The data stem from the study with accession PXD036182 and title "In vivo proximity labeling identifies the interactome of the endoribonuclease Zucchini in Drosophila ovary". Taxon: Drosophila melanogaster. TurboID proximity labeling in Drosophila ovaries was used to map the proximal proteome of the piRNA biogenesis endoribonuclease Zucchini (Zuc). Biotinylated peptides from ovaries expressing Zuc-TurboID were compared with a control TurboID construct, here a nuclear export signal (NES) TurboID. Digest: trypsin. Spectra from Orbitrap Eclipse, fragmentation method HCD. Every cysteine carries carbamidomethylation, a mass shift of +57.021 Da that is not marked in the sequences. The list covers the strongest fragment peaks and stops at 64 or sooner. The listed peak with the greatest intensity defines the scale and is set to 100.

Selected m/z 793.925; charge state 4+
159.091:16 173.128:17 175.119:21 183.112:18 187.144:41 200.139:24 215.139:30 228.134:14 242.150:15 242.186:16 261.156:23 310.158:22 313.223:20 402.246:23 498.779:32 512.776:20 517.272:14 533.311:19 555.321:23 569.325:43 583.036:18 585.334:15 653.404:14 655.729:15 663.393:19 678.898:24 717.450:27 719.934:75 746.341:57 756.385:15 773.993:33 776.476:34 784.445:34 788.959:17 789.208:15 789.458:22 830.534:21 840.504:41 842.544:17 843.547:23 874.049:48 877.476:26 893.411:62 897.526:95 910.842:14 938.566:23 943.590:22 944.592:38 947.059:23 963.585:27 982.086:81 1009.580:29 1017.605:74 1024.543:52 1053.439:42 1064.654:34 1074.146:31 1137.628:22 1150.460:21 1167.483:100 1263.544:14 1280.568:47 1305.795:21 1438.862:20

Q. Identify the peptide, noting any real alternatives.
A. TIAETAKIREVLIIQNVLNCFNDDQVR
Estimated probability: 0.99

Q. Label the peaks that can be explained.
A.
| m/z | ion |
|---|---|
| 175.119 | y(1) |
| 402.246 | y(3) |
| 517.272 | y(4) |
| 746.341 | y(6) |
| 893.411 | y(7) |
| 1053.439 | y(8) |
| 1167.483 | y(9) |
| 1280.568 | y(10) |
| 1024.543 | y(26)^3 |
| 215.139 | b(2) |
| 663.393 | b(12)^2 |
| 1438.862 | b(13) |
| 719.934 | b(13)^2 |
| 776.476 | b(14)^2 |
| 840.504 | b(15)^2 |
| 897.526 | b(16)^2 |
| 947.059 | b(17)^2 |
| 1150.460 | y(9)-17 |
| 1263.544 | y(10)-17 |
| 187.144 | a(2) |
| 200.139 | internal AK |
| 228.134 | internal LN |
| 242.150 | internal IQ |
| 242.186 | internal KI |
| 313.223 | internal AKI |

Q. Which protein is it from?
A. Caprin homolog (Capr, Q9I7D3), residues 194 to 220.